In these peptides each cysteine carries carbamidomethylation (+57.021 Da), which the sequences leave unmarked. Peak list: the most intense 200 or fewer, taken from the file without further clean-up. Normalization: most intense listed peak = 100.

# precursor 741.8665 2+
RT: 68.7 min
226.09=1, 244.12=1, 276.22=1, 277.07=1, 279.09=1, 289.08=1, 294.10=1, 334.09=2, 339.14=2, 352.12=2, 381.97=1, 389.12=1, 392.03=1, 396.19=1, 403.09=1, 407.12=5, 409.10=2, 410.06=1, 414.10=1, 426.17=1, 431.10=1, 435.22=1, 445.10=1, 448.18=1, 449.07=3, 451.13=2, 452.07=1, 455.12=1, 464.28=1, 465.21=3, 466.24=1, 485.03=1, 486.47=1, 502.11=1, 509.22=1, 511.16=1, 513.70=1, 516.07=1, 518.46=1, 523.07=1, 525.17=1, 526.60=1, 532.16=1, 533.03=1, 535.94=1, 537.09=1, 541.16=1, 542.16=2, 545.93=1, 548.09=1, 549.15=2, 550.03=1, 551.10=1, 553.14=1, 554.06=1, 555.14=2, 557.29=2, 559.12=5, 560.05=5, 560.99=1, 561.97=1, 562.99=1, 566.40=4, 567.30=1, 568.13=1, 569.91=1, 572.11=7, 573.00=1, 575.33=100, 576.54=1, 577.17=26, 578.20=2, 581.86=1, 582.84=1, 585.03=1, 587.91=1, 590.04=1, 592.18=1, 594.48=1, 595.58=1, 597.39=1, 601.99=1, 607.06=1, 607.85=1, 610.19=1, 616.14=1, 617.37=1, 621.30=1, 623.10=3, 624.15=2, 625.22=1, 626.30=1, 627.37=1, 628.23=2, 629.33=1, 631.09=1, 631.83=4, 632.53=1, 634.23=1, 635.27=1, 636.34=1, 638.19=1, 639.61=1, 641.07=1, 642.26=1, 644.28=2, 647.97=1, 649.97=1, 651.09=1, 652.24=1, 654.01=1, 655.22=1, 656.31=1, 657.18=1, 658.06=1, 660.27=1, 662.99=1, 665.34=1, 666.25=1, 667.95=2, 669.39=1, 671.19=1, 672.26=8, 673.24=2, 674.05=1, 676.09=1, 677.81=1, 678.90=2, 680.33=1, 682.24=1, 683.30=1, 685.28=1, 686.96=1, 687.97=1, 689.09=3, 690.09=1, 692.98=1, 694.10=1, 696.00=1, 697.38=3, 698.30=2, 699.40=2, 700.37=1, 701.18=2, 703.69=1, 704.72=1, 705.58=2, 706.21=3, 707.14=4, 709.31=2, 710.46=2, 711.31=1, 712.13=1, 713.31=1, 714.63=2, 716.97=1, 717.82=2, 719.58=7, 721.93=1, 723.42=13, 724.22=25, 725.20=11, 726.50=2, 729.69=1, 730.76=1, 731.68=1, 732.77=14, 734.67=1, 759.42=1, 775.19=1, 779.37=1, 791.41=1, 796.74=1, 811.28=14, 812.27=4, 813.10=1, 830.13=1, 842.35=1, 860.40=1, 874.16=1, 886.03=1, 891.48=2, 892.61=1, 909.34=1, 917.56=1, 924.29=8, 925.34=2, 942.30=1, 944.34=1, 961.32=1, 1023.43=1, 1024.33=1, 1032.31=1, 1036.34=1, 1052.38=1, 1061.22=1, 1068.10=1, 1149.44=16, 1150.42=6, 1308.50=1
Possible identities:
#1 YGIPQISTGDM(+31.99)LR | probable, 85%
PTMs: dioxidation on M11
Elemental formula: C63H103N17O22S
Calculated monoisotopic mass: 1481.7184 Da
Precursor error: +0.0 ppm
Explained intensity: 48%
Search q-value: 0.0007
Protein's organism: Escherichia coli
Measured neutral mass: 1481.718 Da
Order not shown by the fragments: Y1-G2, P4-Q5, G9-R13
Fragment assignments: y10^2 at 575.33, y6 at 724.22, y10 at 1149.44, y7 at 811.28, precursor-18^2 at 732.77, y6 isotope at 725.20, b6 at 672.26, y8 at 924.29, y10 isotope at 1150.42, b5 at 559.12, y6-17 at 707.14, y7 isotope at 812.27, y11^2 at 631.83, y5 at 623.10, y6-18 at 706.21, b3 at 334.09, y8 isotope at 925.34, y4-17 at 549.15, b6 isotope at 673.24

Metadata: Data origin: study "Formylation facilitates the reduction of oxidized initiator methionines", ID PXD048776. The sample analysed here came from Escherichia coli. Sample details: method: C18 nanoLC, Orbitrap Fusion Lumos, positive mode, DDA CID. The peptides come from proteins digested with trypsin. Fragmented using CID. MS2 resolution: low (0.5 m/z tolerance).